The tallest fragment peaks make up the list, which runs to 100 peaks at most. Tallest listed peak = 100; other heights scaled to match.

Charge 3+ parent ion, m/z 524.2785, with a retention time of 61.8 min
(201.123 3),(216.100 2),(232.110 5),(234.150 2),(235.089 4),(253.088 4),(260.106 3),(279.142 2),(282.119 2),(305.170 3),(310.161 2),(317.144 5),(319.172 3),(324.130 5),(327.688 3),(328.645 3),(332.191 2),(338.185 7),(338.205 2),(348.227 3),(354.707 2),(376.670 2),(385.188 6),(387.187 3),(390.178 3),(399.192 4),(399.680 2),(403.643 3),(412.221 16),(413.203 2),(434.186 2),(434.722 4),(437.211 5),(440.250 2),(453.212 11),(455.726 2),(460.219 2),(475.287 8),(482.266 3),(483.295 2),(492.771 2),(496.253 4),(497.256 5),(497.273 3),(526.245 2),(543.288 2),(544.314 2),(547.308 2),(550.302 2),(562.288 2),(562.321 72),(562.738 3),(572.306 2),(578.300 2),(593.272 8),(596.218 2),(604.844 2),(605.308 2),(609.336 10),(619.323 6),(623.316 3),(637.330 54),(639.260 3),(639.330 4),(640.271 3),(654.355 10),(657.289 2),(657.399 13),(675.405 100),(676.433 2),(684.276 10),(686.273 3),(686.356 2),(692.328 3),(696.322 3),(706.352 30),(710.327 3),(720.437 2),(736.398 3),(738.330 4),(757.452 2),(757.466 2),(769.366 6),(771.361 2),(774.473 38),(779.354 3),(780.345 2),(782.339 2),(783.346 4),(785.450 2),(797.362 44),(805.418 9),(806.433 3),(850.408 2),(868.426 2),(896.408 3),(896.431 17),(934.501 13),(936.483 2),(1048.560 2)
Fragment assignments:
- 475.287: y4
- 562.321: y5 +S
- 675.405: y6 +L
- 338.205: y6^2
- 774.473: y7 +V
- 934.501: y8 +C[Carbamidomethyl]
- 201.123: b2 +SI
- 338.185: b3 +H
- 453.212: b4 +D
- 637.330: b6 +AL
- 319.172: b6^2
- 797.362: b7 +C[Carbamidomethyl]
- 399.192: b7^2
- 896.431: b8 +V
- 544.314: y5-H2O
- 657.399: y6-H2O
- 757.452: y7-NH3
- 619.323: b6-H2O
- 310.161: b6-H2O^2
- 779.354: b7-H2O
- 390.178: b7-H2O^2
- 496.253: b9-H2O^2
- 609.336: a6
- 769.366: a7
- 216.100: int. SQ
- 232.110: int. C[Carbamidomethyl]V-CO
- 260.106: int. C[Carbamidomethyl]V
- 317.144: int. SQT
- 324.130: int. HDA
- 460.219: int. C[Carbamidomethyl]VLS
Candidate sequences:
1. SIHDALC[Carbamidomethyl]VLSQTVK (near certain)
Calculated monoisotopic mass: 1569.8185 Da | Error: -3.1 ppm | Share of listed intensity explained: 64% | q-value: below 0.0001 | Protein match: T-complex protein 1 subunit beta (EDS130_LOCUS4238, A0A814DIE8) | Stretches of unproven order: S1-I2, A5-L6, Q11-K14

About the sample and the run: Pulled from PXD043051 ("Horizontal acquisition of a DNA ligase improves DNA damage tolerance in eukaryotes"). The sample is from Adineta vaga. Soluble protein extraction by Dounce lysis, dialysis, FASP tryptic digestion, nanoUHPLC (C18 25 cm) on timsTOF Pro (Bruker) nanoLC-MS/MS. Sample details: material: whole animal soluble protein extract. For digestion, trypsin was used. The instrument in this experiment was timsTOF Pro.